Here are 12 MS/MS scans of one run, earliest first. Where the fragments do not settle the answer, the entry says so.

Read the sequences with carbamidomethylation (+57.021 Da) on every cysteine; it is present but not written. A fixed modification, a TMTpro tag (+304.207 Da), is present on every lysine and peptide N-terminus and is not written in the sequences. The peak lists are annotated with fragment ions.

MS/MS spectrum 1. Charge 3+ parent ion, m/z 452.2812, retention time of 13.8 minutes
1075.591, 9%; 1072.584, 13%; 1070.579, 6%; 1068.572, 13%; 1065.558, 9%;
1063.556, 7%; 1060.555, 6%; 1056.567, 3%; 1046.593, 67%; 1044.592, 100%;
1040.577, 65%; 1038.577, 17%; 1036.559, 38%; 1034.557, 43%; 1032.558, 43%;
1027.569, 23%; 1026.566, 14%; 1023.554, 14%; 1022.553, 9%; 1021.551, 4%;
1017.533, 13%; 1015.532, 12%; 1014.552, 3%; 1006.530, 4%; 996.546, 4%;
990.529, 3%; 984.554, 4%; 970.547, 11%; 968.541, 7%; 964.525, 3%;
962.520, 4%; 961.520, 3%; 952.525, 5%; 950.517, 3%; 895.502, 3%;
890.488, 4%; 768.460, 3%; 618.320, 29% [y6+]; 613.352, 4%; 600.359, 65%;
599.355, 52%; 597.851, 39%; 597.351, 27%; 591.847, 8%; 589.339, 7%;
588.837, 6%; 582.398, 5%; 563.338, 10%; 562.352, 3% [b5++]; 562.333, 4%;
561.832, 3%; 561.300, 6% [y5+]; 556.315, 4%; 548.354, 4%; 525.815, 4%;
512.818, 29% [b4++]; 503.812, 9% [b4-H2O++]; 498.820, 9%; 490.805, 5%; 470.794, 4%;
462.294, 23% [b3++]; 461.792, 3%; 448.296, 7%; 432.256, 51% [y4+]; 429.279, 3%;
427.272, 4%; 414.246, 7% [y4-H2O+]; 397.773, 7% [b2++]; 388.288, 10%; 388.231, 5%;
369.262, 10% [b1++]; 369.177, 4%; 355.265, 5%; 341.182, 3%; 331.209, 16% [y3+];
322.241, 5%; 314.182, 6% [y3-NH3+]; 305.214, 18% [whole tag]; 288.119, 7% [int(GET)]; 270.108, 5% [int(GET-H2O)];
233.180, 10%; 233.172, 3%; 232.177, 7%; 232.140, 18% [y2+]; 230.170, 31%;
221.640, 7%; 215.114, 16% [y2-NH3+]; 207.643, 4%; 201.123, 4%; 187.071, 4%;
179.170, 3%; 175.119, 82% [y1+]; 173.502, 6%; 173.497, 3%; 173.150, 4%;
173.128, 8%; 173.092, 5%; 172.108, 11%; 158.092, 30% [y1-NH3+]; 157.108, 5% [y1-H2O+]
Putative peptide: KGETVGR (confidence 95%)
Formula: C46[13C]14H105N13[15N]4O17; Monoisotopic mass: 1353.8225 Da; Share of listed intensity explained: 27%; Cleavages seen: 6 of 6; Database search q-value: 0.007; Observed mass: 1353.822 Da

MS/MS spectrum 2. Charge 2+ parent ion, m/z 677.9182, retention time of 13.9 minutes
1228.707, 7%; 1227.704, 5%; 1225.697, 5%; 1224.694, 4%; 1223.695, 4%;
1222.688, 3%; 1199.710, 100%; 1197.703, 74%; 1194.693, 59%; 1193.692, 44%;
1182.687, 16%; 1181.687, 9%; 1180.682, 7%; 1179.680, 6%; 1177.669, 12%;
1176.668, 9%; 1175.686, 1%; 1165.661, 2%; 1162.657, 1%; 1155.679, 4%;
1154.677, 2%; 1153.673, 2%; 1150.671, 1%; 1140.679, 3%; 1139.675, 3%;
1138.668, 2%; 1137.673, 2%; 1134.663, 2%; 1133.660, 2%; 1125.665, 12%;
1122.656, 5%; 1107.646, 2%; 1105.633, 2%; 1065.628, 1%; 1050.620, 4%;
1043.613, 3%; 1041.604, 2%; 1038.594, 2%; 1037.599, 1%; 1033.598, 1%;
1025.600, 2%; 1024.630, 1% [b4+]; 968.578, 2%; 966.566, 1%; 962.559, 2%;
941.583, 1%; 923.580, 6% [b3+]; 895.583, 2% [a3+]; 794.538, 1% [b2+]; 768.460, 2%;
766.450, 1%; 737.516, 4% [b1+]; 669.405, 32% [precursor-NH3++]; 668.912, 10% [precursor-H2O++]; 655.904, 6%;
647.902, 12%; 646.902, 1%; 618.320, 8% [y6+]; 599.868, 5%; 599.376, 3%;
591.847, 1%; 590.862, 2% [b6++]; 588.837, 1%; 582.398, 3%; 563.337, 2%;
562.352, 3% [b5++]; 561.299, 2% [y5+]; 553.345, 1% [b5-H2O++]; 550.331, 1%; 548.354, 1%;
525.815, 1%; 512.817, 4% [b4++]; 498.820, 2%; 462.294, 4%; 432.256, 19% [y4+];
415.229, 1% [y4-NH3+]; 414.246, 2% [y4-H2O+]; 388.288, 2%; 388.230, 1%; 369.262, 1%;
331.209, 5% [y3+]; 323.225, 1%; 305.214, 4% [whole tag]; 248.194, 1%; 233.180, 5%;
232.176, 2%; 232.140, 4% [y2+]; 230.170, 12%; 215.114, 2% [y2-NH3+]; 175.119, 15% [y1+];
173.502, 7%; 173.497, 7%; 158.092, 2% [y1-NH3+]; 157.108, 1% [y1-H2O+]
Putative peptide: KGETVGR (confidence 85%)
Formula: C46[13C]14H105N13[15N]4O17; Monoisotopic mass: 1353.8225 Da; Share of listed intensity explained: 20%; Cleavages seen: 6 of 6; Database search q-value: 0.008; Observed mass: 1353.822 Da

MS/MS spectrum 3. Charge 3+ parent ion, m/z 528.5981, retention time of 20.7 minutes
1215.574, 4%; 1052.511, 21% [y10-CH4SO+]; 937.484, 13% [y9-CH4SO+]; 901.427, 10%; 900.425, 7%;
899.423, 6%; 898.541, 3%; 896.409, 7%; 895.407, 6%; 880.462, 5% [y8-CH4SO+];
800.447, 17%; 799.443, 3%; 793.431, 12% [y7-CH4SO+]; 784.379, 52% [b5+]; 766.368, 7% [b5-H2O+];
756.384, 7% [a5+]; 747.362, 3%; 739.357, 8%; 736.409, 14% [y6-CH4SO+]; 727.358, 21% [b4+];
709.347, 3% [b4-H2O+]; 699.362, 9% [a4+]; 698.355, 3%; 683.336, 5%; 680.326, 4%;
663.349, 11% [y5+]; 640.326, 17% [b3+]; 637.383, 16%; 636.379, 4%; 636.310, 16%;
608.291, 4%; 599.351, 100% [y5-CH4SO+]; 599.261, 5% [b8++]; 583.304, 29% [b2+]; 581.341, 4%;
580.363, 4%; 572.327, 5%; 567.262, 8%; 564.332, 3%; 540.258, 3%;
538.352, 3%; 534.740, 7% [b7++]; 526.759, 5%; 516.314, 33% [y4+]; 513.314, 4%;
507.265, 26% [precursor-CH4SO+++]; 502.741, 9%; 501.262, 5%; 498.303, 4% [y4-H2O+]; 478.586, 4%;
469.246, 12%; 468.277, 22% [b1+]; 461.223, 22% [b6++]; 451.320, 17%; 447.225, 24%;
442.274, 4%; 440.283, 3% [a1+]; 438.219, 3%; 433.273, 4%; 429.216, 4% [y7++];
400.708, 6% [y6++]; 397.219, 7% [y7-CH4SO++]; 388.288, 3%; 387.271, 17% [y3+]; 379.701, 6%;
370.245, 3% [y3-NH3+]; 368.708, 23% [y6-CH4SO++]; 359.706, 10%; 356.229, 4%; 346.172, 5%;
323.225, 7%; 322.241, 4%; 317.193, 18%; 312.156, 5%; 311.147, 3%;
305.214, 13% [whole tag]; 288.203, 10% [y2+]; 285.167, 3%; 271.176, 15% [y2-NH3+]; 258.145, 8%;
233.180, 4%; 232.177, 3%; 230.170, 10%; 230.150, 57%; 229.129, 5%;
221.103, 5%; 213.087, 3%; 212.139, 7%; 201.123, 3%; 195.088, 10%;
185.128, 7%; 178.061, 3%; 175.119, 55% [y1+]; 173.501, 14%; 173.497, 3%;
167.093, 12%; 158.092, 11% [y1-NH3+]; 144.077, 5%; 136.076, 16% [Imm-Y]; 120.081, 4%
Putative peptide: YDGSGHM[+15.9949]EVLR (confidence 99%)
Formula: C61[13C]7H107N17[15N]2O22S; Monoisotopic mass: 1582.7734 Da; Share of listed intensity explained: 57%; Cleavages seen: 10 of 10; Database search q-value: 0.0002; Protein match: Prolow-density lipoprotein receptor-related protein 1 (Lrp1, G3V928); Organism: Rattus norvegicus; Observed mass: 1582.772 Da

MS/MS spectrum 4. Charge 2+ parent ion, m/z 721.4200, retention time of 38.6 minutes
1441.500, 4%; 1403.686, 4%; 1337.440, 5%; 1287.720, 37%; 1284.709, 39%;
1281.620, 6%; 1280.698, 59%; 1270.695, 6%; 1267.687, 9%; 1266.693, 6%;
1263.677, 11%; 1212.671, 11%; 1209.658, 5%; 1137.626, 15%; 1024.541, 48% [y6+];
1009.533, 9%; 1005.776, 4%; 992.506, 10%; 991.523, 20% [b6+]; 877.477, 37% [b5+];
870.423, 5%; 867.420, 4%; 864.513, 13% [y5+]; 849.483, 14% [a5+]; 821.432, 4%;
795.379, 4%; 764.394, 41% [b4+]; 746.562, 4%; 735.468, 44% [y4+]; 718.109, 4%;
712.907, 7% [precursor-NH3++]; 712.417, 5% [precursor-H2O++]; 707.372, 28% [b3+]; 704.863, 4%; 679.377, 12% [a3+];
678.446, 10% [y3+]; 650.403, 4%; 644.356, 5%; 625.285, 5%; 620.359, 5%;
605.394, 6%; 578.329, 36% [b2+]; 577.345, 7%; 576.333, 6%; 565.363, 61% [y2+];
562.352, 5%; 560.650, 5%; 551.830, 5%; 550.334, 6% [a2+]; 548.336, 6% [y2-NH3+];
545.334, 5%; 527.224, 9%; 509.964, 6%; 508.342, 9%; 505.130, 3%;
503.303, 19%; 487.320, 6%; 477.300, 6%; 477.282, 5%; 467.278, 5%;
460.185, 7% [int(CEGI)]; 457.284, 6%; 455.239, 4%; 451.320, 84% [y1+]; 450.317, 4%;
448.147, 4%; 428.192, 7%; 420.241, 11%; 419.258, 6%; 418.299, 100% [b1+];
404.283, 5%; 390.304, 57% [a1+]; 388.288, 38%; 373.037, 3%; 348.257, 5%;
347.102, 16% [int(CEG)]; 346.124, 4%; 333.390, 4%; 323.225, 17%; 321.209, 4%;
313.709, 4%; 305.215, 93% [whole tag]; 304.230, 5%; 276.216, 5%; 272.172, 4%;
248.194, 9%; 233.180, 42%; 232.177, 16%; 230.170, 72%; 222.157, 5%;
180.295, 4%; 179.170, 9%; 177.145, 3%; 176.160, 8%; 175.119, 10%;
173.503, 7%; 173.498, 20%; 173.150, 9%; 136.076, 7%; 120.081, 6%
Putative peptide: ICEGINK (confidence 85%)
Formula: C50[13C]14H110N12[15N]4O18S; Monoisotopic mass: 1440.8256 Da; Share of listed intensity explained: 50%; Cleavages seen: 6 of 6; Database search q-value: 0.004; Protein match: TNF alpha induced protein 8 like 3 (Tnfaip8l3, F1LX20); Organism: Rattus norvegicus; Observed mass: 1440.825 Da

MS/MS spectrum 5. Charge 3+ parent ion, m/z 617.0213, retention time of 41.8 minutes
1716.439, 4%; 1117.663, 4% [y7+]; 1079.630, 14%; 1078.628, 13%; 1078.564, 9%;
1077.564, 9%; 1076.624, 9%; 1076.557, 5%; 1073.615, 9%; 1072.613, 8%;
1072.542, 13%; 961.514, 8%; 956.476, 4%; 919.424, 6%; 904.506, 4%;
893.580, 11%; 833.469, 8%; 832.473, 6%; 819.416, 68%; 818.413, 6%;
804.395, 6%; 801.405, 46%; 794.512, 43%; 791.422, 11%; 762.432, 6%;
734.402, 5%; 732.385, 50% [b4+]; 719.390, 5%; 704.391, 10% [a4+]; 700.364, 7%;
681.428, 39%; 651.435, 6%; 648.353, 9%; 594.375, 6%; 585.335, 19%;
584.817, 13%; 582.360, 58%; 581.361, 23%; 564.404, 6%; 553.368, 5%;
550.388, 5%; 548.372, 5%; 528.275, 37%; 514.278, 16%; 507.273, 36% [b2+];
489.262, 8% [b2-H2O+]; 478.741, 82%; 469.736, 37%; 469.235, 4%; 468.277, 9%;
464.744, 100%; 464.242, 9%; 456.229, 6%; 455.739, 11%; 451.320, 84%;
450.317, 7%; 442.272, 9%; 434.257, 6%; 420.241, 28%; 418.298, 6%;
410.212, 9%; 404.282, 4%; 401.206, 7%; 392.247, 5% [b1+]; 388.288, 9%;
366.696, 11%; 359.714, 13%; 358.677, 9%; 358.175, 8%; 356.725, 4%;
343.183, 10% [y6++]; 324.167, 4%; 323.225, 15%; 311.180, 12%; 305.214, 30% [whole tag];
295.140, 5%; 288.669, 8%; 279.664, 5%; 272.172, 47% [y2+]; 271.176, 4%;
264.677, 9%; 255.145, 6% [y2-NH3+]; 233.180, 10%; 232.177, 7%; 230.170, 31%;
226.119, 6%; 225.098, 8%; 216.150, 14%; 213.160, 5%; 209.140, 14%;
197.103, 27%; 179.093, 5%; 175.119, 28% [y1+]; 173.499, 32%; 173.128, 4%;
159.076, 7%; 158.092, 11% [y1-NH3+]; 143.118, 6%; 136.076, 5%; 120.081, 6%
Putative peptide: SDPQKAVDQPR (confidence 55%)
Observed mass: 1848.042 Da

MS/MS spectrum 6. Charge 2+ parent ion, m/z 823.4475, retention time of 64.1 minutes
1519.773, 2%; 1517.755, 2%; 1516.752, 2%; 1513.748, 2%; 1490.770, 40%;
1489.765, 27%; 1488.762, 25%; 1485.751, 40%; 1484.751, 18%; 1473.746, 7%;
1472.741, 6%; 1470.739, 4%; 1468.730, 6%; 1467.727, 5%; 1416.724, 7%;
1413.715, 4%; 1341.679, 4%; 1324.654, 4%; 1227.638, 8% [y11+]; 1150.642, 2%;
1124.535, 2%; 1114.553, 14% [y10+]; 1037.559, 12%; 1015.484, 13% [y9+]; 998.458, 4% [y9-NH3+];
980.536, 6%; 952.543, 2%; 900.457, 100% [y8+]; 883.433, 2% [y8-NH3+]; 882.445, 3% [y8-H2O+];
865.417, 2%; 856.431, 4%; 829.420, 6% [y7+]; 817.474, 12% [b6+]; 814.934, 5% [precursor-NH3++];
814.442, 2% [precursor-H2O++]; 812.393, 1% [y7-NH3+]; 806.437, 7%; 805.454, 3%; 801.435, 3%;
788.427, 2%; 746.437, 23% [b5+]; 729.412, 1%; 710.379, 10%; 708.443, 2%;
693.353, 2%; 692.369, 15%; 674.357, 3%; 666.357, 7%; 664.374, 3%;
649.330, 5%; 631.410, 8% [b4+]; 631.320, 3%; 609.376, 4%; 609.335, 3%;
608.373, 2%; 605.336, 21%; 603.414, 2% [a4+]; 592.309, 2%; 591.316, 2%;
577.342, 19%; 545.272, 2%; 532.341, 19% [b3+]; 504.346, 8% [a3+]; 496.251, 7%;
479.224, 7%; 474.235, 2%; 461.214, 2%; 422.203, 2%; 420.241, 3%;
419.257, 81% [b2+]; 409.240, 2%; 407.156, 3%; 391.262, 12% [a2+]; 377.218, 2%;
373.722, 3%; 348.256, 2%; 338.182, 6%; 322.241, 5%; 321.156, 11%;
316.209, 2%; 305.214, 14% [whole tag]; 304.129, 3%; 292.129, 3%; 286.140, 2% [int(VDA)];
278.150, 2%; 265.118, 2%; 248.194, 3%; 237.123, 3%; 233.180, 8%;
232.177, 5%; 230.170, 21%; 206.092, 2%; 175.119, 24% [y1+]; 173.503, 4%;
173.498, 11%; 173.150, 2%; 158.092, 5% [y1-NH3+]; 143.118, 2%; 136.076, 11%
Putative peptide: GGLVDAHAHAHTR (confidence 45%); GLGVDAHAHAHTR (confidence 30%)
The order of two neighbouring residues is in doubt.
Observed mass: 1644.880 Da

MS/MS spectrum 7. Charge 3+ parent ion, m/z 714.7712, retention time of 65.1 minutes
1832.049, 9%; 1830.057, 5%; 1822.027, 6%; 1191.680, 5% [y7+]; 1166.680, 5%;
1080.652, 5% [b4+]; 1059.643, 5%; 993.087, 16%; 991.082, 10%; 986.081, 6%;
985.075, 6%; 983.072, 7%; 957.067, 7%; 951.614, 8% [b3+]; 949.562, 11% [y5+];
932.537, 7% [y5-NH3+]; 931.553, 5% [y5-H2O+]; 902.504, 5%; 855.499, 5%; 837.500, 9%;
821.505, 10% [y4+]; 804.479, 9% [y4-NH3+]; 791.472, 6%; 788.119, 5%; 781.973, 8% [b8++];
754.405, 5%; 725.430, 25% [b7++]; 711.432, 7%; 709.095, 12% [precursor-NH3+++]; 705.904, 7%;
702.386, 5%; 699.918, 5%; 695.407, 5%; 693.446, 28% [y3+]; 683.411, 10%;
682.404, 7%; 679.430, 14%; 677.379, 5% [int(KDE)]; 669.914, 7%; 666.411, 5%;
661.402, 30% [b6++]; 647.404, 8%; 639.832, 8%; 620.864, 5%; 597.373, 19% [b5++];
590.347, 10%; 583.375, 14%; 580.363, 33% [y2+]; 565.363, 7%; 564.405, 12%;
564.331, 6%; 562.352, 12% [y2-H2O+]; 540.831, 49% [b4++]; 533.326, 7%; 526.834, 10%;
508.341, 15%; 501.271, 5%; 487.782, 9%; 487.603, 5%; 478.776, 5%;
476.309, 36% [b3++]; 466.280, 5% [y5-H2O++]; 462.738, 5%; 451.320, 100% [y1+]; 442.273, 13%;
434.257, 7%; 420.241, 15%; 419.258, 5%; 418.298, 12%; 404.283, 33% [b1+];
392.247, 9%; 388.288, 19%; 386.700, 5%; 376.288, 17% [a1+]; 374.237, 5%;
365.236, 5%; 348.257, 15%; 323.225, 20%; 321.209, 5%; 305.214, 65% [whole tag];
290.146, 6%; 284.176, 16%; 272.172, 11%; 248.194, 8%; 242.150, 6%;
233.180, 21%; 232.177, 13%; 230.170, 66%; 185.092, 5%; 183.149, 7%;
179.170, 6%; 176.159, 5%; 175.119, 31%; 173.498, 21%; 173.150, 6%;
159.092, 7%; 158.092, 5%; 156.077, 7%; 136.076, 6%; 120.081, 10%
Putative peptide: VKDEIQQLEK (confidence 99%)
Formula: C77[13C]21H167N17[15N]6O28; Monoisotopic mass: 2141.2878 Da; Share of listed intensity explained: 43%; Cleavages seen: 8 of 9; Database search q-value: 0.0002; Observed mass: 2141.292 Da

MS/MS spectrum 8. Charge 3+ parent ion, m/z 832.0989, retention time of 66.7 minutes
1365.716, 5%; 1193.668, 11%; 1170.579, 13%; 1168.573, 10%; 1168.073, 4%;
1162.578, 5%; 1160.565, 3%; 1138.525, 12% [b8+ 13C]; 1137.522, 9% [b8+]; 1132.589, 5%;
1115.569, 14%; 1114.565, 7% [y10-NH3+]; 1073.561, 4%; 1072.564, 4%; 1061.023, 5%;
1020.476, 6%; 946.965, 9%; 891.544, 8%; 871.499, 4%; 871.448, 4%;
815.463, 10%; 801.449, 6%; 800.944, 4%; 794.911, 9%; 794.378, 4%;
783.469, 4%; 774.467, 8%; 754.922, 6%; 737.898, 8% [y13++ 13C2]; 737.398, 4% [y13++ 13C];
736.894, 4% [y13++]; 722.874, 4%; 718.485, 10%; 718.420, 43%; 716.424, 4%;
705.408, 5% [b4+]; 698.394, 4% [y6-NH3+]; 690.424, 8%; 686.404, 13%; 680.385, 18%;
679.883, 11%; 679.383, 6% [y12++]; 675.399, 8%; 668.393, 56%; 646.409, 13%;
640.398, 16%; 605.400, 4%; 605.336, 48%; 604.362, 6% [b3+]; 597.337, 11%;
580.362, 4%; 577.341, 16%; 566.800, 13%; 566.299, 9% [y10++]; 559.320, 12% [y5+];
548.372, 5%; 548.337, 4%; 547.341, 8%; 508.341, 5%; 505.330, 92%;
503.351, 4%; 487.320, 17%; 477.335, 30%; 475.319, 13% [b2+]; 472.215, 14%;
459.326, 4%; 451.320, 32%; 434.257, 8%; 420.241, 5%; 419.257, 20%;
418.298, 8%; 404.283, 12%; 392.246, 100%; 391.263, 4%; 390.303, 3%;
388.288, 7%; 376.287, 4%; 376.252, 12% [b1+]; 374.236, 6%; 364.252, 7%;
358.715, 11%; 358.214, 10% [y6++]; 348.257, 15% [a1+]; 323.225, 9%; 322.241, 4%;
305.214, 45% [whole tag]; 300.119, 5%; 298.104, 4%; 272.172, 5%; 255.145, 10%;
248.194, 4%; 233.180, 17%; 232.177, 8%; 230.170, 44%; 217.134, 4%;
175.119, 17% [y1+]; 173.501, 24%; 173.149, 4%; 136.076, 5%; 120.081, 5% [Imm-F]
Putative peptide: AVETSDDDLIPFGDRPTVSR (confidence 90%)
Formula: C101[13C]7H173N27[15N]2O38; Monoisotopic mass: 2493.2672 Da; Share of listed intensity explained: 17%; Cleavages seen: 10 of 19; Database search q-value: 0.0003; Protein match: RING-type E3 ubiquitin transferase (Rc3h1, A0A8I5ZR20); Organism: Rattus norvegicus; Observed mass: 2493.275 Da

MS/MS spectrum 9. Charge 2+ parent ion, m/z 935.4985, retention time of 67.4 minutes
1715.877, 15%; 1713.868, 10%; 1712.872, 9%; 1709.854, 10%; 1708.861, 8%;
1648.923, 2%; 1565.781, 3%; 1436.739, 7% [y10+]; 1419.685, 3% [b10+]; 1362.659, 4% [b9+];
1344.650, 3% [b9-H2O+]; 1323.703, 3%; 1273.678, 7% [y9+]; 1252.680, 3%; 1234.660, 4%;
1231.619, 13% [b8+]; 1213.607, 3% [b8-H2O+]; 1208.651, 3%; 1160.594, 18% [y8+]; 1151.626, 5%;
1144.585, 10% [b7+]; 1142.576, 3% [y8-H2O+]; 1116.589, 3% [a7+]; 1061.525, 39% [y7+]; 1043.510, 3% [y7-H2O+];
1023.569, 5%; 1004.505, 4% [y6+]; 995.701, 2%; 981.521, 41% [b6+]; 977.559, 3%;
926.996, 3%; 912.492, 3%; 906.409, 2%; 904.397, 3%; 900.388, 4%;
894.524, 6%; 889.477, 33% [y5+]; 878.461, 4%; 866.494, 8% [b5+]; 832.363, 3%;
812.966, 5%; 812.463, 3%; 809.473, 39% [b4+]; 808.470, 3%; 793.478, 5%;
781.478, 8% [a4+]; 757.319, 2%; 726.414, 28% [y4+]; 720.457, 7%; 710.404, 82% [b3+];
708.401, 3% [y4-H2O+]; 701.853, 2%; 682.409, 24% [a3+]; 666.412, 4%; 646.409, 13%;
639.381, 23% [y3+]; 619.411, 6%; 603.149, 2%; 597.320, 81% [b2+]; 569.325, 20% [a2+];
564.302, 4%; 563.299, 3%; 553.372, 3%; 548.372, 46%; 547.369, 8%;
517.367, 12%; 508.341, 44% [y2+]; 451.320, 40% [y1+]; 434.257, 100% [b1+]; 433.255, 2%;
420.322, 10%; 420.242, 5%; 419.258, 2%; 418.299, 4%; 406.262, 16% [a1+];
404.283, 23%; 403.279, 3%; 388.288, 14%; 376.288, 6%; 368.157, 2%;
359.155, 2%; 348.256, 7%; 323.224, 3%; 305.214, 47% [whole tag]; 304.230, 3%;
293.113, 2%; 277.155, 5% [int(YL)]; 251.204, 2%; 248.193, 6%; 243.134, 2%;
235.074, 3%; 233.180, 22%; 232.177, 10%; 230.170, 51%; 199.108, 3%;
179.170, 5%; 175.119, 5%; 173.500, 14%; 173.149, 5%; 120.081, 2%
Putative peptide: EYLVGDYSMGK (confidence 99%)
Formula: C72[13C]14H134N14[15N]4O25S; Monoisotopic mass: 1868.9839 Da; Share of listed intensity explained: 62%; Cleavages seen: 10 of 10; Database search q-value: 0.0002; Observed mass: 1868.982 Da

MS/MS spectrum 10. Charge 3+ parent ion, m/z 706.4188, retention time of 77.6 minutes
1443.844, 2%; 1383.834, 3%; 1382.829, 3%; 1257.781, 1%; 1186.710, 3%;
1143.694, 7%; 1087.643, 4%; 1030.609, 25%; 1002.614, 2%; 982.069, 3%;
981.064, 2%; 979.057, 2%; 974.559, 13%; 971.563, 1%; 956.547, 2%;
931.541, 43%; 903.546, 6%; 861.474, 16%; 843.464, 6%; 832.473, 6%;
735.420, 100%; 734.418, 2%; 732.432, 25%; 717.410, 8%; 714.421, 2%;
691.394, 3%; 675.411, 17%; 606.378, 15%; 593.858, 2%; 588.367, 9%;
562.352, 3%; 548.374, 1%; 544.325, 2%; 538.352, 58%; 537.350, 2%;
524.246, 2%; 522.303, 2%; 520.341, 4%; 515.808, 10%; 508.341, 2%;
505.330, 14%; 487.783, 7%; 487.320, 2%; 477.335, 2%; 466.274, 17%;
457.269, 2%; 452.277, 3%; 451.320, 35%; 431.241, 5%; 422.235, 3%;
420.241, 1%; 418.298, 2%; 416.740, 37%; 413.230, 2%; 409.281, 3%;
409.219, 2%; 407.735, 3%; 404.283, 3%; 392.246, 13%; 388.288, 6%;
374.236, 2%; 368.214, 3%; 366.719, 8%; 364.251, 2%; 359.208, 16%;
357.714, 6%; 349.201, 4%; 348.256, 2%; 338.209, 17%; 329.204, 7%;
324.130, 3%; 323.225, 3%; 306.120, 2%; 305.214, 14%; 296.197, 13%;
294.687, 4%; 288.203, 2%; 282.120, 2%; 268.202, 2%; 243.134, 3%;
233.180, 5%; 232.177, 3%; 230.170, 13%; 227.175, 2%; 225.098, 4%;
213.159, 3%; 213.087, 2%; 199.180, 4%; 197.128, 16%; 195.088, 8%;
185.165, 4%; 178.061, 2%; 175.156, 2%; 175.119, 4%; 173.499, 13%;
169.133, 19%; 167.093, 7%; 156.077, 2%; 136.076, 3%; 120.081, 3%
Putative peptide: unidentified
Observed mass: 2116.235 Da

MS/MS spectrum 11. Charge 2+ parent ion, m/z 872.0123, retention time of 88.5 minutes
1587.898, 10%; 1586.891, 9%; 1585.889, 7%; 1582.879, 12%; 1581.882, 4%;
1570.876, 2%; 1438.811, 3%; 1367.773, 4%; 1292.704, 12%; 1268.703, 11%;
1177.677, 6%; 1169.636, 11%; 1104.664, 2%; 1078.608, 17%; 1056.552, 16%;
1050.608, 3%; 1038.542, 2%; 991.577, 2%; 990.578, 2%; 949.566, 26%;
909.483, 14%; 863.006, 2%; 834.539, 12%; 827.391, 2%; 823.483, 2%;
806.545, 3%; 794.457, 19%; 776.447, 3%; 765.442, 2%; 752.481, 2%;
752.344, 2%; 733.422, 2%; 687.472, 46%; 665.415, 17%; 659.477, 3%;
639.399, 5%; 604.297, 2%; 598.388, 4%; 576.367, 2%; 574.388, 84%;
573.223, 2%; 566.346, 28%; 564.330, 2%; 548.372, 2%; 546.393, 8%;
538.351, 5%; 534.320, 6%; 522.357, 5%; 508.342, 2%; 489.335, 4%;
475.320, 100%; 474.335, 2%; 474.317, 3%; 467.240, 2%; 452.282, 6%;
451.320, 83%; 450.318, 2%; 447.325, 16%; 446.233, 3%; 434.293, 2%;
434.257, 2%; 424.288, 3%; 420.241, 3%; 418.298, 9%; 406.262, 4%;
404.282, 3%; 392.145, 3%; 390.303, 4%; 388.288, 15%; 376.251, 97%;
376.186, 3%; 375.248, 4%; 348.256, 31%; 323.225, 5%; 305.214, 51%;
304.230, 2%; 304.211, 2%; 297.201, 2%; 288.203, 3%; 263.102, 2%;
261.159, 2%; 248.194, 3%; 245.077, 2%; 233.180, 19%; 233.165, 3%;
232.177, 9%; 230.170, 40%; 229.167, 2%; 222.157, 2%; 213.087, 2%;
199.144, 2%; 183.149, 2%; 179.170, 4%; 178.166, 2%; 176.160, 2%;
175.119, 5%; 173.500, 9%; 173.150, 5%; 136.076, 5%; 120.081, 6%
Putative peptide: no confident match
Observed mass: 1742.010 Da

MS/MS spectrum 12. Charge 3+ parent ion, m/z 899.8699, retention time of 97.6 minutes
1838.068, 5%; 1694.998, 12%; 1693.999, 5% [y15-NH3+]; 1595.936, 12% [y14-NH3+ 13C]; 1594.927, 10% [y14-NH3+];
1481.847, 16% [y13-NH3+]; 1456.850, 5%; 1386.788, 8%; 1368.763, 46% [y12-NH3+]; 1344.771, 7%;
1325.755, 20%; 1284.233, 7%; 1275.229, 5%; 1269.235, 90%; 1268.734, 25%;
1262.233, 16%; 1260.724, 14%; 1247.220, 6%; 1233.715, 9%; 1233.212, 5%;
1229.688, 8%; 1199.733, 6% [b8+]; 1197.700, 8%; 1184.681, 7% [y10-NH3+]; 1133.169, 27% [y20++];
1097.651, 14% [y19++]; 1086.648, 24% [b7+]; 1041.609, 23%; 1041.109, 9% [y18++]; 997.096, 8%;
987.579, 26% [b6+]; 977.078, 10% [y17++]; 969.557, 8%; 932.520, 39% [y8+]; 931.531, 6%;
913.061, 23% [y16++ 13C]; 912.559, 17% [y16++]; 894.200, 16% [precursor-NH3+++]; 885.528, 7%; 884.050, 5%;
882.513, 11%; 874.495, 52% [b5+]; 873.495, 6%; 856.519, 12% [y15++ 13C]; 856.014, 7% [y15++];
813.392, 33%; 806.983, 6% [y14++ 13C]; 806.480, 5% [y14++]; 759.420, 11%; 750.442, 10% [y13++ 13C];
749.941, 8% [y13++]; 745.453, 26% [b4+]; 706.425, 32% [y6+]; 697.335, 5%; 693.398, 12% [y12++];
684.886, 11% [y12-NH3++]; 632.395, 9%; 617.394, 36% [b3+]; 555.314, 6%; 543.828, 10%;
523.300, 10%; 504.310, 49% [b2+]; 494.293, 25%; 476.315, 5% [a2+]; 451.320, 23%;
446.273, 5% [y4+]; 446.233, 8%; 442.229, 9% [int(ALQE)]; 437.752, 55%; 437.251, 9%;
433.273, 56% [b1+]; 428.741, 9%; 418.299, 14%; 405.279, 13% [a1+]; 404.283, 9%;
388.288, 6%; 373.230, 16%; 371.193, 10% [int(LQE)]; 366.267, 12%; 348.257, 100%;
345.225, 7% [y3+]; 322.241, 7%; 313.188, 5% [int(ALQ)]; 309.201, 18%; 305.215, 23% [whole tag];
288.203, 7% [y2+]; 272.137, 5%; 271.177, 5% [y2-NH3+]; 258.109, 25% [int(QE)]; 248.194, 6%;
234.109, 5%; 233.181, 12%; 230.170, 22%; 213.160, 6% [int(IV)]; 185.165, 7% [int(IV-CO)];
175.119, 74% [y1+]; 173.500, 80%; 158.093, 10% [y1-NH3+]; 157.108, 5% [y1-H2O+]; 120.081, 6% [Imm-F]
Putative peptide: QALQEIVILPSLRPELFTGLR (confidence 99%)
Formula: C118[13C]7H210N30[15N]2O33; Monoisotopic mass: 2696.5914 Da; Share of listed intensity explained: 50%; Cleavages seen: 15 of 20; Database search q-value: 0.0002; Observed mass: 2696.588 Da

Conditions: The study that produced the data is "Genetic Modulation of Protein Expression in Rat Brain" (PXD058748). organism=Rattus norvegicus. Sample conditions: material: whole brain. For digestion, trypsin was used. Acquisition: HCD on Orbitrap Fusion.